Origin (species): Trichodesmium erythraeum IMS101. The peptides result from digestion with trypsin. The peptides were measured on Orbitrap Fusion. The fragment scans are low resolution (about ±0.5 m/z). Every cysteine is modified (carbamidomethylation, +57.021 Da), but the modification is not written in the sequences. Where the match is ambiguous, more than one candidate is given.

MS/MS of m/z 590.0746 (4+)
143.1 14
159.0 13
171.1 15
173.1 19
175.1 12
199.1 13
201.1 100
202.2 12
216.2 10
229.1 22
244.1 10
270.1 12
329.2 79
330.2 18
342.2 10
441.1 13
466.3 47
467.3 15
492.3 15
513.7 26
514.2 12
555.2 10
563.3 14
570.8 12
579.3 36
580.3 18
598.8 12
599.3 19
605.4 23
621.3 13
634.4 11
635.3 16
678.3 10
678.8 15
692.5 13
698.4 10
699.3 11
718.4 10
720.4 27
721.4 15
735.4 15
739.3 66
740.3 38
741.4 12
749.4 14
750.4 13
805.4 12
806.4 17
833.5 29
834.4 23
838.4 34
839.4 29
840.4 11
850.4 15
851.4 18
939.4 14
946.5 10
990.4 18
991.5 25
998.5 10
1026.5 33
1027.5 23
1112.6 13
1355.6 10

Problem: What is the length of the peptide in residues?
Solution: Residue count: 22.

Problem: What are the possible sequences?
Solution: DIIALHGILSQGISTVCIHPGR - almost certain

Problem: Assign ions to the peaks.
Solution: 201.1 -> a2, 329.2 -> y3, 739.3 -> y6, 466.3 -> y4, 740.3 -> y6+i, 579.3 -> y5, 838.4 -> y7, 1026.5 -> y9, 833.5 -> b8, 720.4 -> b7, 513.7 -> y9²⁺, 1027.5 -> y9+i, 229.1 -> b2, 599.3 -> y11²⁺, 580.3 -> y5+i, 721.4 -> b7+i, 467.3 -> y4+i, 939.4 -> y8, 805.4 -> a8, 175.1 -> y1, 946.5 -> b9 or b18²⁺, 342.2 -> b3

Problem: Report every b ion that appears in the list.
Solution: b2, b3, b7 and b8.

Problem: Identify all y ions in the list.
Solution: y1, y3, y4, y5, y6, y7, y8, y9 and y11.